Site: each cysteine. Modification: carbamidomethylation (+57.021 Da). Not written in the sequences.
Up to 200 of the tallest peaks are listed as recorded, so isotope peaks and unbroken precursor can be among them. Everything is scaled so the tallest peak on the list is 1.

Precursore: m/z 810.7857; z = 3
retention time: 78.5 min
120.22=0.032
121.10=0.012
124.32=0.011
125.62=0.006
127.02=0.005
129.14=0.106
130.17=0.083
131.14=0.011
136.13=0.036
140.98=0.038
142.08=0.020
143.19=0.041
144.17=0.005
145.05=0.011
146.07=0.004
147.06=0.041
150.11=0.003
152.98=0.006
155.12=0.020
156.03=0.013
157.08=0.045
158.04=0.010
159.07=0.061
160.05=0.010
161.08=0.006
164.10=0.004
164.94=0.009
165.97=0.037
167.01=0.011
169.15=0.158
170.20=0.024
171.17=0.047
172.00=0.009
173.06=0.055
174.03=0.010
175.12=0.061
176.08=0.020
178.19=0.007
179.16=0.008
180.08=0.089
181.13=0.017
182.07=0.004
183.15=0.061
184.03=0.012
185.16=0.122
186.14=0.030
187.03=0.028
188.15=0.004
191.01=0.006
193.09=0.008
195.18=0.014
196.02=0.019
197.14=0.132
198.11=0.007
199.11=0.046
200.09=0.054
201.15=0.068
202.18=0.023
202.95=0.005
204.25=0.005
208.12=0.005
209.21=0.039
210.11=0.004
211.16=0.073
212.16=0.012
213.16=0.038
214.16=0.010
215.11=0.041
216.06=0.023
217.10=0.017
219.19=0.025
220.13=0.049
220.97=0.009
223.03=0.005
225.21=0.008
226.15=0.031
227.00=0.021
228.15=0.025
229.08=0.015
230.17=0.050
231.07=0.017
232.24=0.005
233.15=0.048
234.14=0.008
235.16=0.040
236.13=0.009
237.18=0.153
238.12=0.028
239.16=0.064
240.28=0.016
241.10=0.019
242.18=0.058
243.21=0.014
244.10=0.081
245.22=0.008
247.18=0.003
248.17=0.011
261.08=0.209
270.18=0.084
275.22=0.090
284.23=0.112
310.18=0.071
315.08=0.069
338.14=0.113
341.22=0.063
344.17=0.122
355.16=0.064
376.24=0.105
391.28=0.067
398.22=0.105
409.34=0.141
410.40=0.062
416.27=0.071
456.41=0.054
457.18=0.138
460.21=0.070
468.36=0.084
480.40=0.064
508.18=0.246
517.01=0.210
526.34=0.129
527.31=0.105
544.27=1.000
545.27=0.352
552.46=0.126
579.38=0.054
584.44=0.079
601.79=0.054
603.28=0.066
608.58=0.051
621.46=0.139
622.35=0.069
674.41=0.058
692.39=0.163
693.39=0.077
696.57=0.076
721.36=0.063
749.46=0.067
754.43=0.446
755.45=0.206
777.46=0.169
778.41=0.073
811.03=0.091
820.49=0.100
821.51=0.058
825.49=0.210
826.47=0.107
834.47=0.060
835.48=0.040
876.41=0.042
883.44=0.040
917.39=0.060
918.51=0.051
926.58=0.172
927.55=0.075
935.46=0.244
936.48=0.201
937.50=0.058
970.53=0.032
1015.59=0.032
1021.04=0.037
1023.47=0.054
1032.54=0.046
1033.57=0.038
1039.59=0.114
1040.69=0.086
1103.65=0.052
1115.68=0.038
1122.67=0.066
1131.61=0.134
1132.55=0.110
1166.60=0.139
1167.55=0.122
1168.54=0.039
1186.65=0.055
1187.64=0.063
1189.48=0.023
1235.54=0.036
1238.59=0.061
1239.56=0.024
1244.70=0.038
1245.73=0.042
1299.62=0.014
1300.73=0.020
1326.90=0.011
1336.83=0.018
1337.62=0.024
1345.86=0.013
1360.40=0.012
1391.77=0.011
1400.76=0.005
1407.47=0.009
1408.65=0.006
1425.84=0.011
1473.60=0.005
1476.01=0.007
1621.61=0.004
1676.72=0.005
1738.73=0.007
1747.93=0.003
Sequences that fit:
- VHTAVLAGADPVIM[+15.9949]LTAPIPATQK | firm, 99%
Modifications: oxidation on M14
Share of listed intensity explained: 48%
Bonds covered: 21 of 23
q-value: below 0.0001
Protein: Acyl-CoA dehydrogenase (MSMEG_5199, A0R2Q7)
Location: 268-291
Species: Mycolicibacterium smegmatis
Measured neutral mass: 2429.335 Da
Assignments: 147.06 [y1], 275.22 [y2], 376.24 [y3], 544.27 [y5], 754.43 [y7], 825.49 [y8], 926.58 [y9], 1039.59 [y10], 1186.65 [y11], 1166.60 [y23²⁺], 237.18 [b2], 338.14 [b3], 409.34 [b4], 508.18 [b5], 621.46 [b6], 692.39 [b7], 749.46 [b8], 820.49 [b9], 935.46 [b10], 468.36 [b10²⁺], 1032.54 [b11], 517.01 [b11²⁺], 1131.61 [b12], 1244.70 [b13], 129.14 [y1-H2O], 526.34 [y5-H2O], 219.19 [b2-H2O], 391.28 [b4-H2O], 674.41 [b7-H2O], 209.21 [a2], 310.18 [a3], 545.27 [y5 M+1], 622.35 [b6 M+1], 693.39 [b7 M+1], 755.45 [y7 M+1], 821.51 [b9 M+1], 826.47 [y8 M+1], 927.55 [y9 M+1], 1033.57 [b11 M+1], 1040.69 [y10 M+1], 1132.55 [b12 M+1]

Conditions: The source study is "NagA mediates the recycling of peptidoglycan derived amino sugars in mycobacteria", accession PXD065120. Sample source (organism): Mycolicibacterium smegmatis. Experimental condition: material: whole cells; medium: Middlebrook 7H9; time: mid-exponential phase (OD600 0.8); genotype: nagA deletion mutant. The sample was digested using trypsin. The instrument was Orbitrap Fusion. MS2 resolution: low (0.5 m/z tolerance).